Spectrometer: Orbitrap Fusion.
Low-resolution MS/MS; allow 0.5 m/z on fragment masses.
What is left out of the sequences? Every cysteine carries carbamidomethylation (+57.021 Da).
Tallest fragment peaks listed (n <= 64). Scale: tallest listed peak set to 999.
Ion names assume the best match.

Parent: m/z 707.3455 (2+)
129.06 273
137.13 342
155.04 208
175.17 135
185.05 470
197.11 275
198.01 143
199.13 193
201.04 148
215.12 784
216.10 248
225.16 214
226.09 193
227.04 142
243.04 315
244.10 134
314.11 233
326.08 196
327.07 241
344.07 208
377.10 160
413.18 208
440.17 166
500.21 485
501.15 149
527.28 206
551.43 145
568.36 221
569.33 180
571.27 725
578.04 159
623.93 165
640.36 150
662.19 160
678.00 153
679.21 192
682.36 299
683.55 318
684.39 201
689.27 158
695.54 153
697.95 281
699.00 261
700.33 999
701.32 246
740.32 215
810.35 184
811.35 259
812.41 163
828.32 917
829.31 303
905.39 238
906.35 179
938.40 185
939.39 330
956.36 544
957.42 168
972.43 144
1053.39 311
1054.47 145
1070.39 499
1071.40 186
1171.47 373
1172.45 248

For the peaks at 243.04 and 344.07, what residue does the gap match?
Subtraction gives 101.03, which matches the residue mass of threonine (T) (101.05).

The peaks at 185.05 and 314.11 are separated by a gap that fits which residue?
The separation is 129.06, consistent with glutamate (E) at residue mass 129.04.

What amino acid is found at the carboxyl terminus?
R, arginine.

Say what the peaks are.
185.05 (y1+); 215.12 (a2+); 243.04 (b2+); 314.11 (y2+); 326.08 (b3-H2O+); 344.07 (b3+); 413.18 (y3+); 440.17 (b4-H2O+); 500.21 (y4+); 501.15 (y4+ 13C); 571.27 (y5+); 700.33 (y6+); 701.32 (y6+ 13C); 810.35 (y7-H2O+); 811.35 (y7-NH3+); 812.41 (y7-NH3+ 13C); 828.32 (y7+); 829.31 (y7+ 13C); 938.40 (y8-H2O+); 939.39 (y8-NH3+); 956.36 (y8+); 957.42 (y8+ 13C); 1053.39 (y9-NH3+); 1054.47 (y9-NH3+ 13C); 1070.39 (y9+); 1071.40 (y9+ 13C); 1171.47 (y10+); 1172.45 (y10+ 13C)

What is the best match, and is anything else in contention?
ELTNQQEASVER(+10)
Assignment confidence: 0.99